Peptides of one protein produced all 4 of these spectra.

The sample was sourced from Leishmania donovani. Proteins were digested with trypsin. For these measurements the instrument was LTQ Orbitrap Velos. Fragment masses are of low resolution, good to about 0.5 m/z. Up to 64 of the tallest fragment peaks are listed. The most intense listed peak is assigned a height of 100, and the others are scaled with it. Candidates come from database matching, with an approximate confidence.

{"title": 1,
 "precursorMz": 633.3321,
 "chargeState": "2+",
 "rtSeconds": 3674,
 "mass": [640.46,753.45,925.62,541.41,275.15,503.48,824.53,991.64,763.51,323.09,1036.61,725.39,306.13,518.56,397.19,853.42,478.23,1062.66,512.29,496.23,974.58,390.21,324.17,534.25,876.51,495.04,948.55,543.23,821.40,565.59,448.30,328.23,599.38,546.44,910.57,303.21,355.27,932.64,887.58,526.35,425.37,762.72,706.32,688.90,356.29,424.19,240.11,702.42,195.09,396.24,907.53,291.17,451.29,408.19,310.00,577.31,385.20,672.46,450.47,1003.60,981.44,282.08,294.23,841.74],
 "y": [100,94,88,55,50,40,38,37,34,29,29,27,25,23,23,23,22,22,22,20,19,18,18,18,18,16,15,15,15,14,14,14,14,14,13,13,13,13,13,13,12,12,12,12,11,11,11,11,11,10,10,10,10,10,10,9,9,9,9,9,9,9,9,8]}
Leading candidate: NPETAIHLDAGK [99%]
Annotated peaks:
195.09 → b2-NH3
275.15 → y3
390.21 → y4
424.19 → b4-H2O
425.37 → b4-NH3
496.23 → b5-NH3
503.48 → y5
640.46 → y6
753.45 → y7
763.51 → b7
824.53 → y8
876.51 → b8
925.62 → y9
974.58 → b9-NH3
991.64 → b9
1036.61 → y10-H2O
1062.66 → b10

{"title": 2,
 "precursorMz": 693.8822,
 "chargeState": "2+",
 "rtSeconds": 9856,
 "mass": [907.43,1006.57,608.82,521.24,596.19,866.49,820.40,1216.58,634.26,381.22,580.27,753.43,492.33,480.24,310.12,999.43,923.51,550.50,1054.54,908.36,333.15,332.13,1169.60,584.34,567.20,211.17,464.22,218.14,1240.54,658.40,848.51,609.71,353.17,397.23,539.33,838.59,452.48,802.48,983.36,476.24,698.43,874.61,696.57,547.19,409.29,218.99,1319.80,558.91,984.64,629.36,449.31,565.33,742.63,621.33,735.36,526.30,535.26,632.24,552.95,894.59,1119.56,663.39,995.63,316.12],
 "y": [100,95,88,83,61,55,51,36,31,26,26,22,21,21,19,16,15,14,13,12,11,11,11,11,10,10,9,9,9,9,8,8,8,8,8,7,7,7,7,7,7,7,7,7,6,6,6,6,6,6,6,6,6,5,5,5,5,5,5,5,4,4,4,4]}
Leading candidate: VAPIVSWLGMDAK [99%]
Annotated peaks:
218.14 → y2
316.12 → y3-NH3
333.15 → y3
353.17 → a4
381.22 → b4
464.22 → y4
480.24 → b5
521.24 → y5
539.33 → a6
567.20 → b6
608.82 → y11^2+
634.26 → y6
735.36 → b7-H2O
753.43 → b7
802.48 → y7-H2O
820.40 → y7
838.59 → a8
848.51 → b8-H2O
866.49 → b8
907.43 → y8
908.36 → y8 isotope
923.51 → b9
1006.57 → y9
1054.54 → b10
1119.56 → y10
1169.60 → b11
1216.58 → y11
1240.54 → b12

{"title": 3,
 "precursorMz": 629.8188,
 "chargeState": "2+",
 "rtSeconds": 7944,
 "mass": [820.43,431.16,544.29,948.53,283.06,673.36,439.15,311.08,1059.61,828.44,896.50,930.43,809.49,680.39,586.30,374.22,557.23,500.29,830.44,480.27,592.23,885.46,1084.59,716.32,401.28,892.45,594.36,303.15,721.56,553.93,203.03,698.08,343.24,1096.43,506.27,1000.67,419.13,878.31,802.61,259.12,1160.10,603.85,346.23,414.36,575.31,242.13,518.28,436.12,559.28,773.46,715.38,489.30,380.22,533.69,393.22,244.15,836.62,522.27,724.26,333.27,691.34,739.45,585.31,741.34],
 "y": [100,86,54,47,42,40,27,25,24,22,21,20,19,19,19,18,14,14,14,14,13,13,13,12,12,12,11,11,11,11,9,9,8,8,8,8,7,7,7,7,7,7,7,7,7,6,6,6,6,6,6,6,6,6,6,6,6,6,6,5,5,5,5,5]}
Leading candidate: YFQFELGAQR [99%]
Annotated peaks:
283.06 → a2
303.15 → y2
311.08 → b2
374.22 → y3
431.16 → y4
439.15 → b3
544.29 → y5
586.30 → b4
673.36 → y6
715.38 → b5
820.43 → y7
828.44 → b6
885.46 → b7
930.43 → y8-H2O
948.53 → y8
1084.59 → b9

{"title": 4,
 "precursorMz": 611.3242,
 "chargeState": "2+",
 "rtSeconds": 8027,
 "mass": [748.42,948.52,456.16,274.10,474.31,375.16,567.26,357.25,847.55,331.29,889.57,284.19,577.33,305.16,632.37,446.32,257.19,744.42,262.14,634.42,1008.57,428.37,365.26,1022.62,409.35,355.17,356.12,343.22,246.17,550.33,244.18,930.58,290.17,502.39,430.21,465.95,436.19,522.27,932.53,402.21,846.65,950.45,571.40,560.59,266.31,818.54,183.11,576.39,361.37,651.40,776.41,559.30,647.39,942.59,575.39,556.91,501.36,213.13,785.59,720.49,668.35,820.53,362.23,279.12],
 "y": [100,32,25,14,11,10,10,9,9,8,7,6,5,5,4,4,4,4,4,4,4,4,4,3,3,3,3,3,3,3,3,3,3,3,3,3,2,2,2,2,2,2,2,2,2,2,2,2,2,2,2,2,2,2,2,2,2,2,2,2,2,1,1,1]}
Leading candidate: LC(+57.02)TVPELFSR [99%]
Annotated peaks:
244.18 → y2-H2O
246.17 → a2
262.14 → y2
274.10 → b2
357.25 → b3-H2O
375.16 → b3
409.35 → y3
446.32 → a4
456.16 → b4-H2O
474.31 → b4
522.27 → y4
571.40 → b5
634.42 → y5-NH3
748.42 → y6
847.55 → y7
930.58 → y8-H2O
932.53 → a8
948.52 → y8

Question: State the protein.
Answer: Domain found in IF2B/IF5 family protein (CGC20_2380, A0A3Q8IE42).

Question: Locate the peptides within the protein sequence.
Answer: YFQFELGAQR (60-69), NPETAIHLDAGK (108-119), LCTVPELFSR (271-280), VAPIVSWLGMDAK (363-375).

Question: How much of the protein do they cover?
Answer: Sequence coverage: 45/378 residues, 12%.